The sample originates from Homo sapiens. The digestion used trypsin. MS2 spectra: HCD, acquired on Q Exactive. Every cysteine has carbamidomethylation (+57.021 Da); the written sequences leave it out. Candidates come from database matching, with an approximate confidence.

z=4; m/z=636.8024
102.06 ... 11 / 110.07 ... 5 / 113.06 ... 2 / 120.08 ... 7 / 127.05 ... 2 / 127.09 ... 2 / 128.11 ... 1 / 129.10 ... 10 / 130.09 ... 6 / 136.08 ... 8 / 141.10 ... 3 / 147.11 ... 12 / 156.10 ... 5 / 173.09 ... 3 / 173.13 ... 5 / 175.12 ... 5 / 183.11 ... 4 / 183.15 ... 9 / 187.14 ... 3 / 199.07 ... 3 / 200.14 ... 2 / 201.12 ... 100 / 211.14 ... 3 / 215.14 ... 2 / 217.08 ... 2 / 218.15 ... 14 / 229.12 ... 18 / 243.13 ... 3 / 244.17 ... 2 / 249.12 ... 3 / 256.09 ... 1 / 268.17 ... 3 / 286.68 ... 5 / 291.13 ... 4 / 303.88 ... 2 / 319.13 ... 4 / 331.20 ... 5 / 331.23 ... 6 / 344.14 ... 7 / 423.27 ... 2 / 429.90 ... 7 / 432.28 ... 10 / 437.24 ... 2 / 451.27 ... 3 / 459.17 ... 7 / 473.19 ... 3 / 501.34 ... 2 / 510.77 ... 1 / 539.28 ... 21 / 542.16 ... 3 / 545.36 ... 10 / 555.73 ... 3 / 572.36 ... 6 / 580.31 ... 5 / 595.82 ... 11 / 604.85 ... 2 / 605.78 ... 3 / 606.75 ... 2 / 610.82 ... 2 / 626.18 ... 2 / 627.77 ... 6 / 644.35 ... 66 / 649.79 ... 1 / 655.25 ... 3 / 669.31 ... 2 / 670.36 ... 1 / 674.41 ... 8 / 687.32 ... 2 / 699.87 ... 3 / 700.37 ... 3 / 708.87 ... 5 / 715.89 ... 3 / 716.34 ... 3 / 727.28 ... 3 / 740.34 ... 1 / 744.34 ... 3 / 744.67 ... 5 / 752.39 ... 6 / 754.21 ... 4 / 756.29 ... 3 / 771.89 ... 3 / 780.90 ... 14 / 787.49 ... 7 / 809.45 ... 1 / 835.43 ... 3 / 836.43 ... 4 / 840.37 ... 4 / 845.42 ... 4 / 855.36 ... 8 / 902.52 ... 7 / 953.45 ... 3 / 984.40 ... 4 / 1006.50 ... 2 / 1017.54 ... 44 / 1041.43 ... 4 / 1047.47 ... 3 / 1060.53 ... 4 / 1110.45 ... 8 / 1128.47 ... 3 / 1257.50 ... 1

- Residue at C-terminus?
  R (arginine).

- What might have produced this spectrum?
  VTIHECDEGSEPLGFWDALGRR
How sure: 99%

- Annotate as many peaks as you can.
  y1: 175.12
y3(3+): 130.09
y5: 572.36
y5(2+): 286.68
y7(2+): 437.24
y8(2+): 510.77
y9(2+): 539.28
y10(2+): 595.82
y11(2+): 644.35
y11(3+): 429.90
y12(2+): 708.87
y13(2+): 752.39
y14(2+): 780.90
y15(2+): 845.42
y18(2+): 1047.47
y19(3+): 744.34
b2: 201.12
b4: 451.27
b5: 580.31
b6: 740.34
b7: 855.36
b8: 984.40
b9: 1041.43
b10: 1128.47
b11: 1257.50
y6-NH3: 670.36
y9-NH3: 1060.53
y12-H2O(2+): 699.87
y14-H2O(2+): 771.89
b2-H2O: 183.11
b10-H2O: 1110.45
b10-H2O(2+): 555.73
a2: 173.13
a4: 423.27
int. PL-CO: 183.15
int. TI-CO: 187.14
int. SE-H2O: 199.07
int. PL: 211.14
int. TI: 215.14
int. SE: 217.08
int. PLG: 268.17
int. HECD: 542.16
int. PLGFWD: 716.34
Imm-E: 102.06
Imm-H: 110.07
Imm-F: 120.08
y12-H2O(2+) M+1: 700.37
y19(3+) M+1: 744.67